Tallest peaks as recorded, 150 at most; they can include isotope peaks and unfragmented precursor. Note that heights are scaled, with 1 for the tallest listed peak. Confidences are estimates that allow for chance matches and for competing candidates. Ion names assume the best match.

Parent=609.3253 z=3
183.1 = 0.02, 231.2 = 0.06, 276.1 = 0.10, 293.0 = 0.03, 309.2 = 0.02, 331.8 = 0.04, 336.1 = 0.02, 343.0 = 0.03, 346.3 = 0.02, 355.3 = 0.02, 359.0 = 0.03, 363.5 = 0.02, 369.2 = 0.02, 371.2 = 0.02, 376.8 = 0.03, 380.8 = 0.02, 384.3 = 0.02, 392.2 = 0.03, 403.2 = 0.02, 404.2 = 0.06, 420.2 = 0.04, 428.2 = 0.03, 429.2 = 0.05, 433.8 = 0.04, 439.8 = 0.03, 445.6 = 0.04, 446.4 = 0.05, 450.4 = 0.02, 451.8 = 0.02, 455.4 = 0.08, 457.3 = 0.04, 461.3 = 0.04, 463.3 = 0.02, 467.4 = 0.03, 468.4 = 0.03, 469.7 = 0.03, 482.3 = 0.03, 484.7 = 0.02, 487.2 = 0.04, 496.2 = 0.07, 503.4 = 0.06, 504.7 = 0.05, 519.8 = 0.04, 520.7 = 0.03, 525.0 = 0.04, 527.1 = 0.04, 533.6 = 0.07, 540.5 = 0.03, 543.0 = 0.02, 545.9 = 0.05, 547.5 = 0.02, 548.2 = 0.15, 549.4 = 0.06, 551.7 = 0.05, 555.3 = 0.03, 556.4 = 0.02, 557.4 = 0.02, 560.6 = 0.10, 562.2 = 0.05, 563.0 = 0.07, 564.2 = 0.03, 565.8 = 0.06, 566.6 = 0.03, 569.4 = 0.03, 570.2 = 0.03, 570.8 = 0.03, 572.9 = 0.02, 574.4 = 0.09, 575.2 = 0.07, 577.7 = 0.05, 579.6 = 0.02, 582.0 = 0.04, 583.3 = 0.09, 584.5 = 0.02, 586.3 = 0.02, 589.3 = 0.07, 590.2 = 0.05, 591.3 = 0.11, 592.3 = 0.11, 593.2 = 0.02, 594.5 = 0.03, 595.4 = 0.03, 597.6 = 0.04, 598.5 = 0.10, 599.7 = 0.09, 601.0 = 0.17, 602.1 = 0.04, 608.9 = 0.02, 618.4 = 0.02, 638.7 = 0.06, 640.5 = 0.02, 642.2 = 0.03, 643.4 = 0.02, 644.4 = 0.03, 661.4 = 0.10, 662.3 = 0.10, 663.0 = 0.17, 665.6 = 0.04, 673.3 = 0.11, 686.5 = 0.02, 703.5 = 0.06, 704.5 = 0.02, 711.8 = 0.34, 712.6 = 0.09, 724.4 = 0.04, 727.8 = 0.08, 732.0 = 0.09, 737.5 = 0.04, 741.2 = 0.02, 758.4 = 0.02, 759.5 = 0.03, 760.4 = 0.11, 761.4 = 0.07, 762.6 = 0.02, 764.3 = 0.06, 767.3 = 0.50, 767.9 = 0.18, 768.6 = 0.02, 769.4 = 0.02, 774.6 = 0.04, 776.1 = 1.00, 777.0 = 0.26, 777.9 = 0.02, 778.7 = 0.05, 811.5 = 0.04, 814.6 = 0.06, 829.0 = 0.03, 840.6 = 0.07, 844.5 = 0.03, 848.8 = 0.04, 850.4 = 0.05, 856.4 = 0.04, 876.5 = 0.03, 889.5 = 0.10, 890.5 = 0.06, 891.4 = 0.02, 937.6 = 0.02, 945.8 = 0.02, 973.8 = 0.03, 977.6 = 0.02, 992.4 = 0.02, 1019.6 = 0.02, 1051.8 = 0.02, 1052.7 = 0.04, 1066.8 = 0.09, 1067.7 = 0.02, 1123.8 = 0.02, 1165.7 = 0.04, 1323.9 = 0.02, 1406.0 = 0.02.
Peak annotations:
b2 276.1
y3 346.3
b3 404.2
y4 461.3
b4 503.4
y5 548.2
y5 13C 549.4
y15^3+ 560.6
b5 574.4
b10^2+ 583.3
y6 661.4
y13^2+ 711.8
b13-18^2+ 732.0
y7 760.4
y7 13C 761.4
y14^2+ 776.1
y8 889.5
y8 13C 890.5
b8 937.6
y9 1052.7
b9 1066.8
b9 13C 1067.7
y10 1123.8
b10 1165.7
Proposed peptides:
1) FKQVAEAYEVLSDAKK, probability 99%
Calculated mass: 1824.9622 Da; Error: -4.4 ppm; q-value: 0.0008; Observed mass: 1824.954 Da

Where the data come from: The analysed material came from Homo sapiens. Digestion protease: trypsin. Acquisition: CID on LTQ Orbitrap Velos. MS2 resolution: low (0.5 m/z tolerance).